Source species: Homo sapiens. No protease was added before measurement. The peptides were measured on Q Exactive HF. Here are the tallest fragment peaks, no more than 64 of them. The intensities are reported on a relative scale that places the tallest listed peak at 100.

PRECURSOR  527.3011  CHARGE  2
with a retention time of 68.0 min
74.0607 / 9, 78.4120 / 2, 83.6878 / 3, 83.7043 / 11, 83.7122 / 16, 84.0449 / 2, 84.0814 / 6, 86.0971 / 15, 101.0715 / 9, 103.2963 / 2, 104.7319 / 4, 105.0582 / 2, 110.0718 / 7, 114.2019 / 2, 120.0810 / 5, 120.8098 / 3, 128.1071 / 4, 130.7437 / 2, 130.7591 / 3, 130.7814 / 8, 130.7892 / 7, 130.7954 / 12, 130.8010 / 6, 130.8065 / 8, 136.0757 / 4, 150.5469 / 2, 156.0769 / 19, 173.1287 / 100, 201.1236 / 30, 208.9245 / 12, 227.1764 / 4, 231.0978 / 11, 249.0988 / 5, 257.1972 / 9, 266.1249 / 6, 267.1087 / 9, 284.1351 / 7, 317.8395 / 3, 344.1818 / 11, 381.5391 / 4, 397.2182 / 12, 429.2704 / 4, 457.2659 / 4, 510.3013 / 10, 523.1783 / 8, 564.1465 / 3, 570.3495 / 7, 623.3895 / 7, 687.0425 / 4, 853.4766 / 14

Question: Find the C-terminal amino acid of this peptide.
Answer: Histidine (H).

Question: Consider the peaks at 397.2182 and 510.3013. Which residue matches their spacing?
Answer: Between the peaks lies a gap of 113.0831, matching leucine or isoleucine (L/I), for which the residue mass is 113.0841.

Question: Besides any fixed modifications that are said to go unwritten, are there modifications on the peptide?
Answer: None to report.

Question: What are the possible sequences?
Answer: TVTELILQH
Probability correct: 99%

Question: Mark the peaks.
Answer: 173.1287 (a2); 201.1236 (b2); 156.0769 (y1); 86.0971 (imm(L/I)); 853.4766 (y7); 397.2182 (y3); 231.0978 (internal TE); 344.1818 (internal TEL); 510.3013 (y4); 74.0607 (a1); 267.1087 (y2-NH3); 101.0715 (imm(Q)); 110.0718 (imm(H)); 623.3895 (y5); 284.1351 (y2); 266.1249 (y2-H2O); 227.1764 (internal LI); 457.2659 (internal TELI); 84.0449 (imm(E-H2O))

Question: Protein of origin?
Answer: Roquin-1 (RC3H1, Q5TC82), residues 165 to 173 (other genes whose proteins hold it: 1).

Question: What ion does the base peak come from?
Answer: The peak at m/z 173.1287 is assigned to a2, which represents the first 2 residues (TV), charge 1+, minus CO.

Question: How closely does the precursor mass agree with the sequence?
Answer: Error +1.0 ppm vs. calculated m/z 527.3006.